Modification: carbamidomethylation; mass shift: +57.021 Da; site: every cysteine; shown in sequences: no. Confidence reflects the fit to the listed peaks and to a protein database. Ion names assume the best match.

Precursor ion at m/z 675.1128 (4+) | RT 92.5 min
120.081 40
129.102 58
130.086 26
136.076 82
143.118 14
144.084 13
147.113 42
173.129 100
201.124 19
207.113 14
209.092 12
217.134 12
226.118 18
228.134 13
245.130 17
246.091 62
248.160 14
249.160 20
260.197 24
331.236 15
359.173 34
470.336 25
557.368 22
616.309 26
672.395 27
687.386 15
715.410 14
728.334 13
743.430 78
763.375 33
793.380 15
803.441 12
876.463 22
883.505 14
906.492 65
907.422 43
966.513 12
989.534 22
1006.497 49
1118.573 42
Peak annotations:
120.081	imm. F
129.102	y(1)-H2O
130.086	y(1)-NH3
136.076	imm. Y
147.113	y(1)
173.129	a(2)
201.124	b(2)
217.134	PF-CO internal
228.134	IN internal
245.130	PF internal
260.197	y(2)
331.236	y(3)
687.386	b(6)
743.430	y(7)
883.505	b(8)-H2O
1118.573	y(10)
ID: SINKPFITVLNSQHPYDPDTVALK
Est. probability: 90%
PTMs: none; Theoretical neutral mass: 2696.4174 Da; Precursor error: +1.8 ppm; Backbone bonds with an ion: 7 of 23; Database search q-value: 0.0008; Neutral mass: 2696.422 Da; Order not shown by the fragments: S1-I2, N3-F6, I7-H14, P15-D17, P18-V21

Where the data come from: Conditions of this sample: organism: Clostridium kluyveri-dominated enrichment culture; material: cell pellet; medium: mineral medium. Protein cleavage by trypsin. Fragmentation was carried out by HCD, with Q Exactive as the instrument.